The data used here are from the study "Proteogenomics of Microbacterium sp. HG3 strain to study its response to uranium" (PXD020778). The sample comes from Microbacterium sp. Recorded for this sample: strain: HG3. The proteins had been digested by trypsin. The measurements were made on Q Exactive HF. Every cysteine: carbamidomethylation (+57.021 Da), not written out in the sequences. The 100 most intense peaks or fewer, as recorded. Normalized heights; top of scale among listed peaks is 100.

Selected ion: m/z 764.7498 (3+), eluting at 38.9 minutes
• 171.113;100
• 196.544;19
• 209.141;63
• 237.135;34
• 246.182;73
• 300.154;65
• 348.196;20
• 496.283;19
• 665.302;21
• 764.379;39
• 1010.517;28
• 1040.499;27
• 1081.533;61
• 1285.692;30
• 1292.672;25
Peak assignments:
mz,ion
246.182,y2
1285.692,y12
171.113,b2
300.154,b3
496.283,b5-H2O
209.141,int(VH-CO)
237.135,int(VH)
Peptide candidates:
* AVELTVHKEPPRLGEGGFEVK: 60%
* other: 40%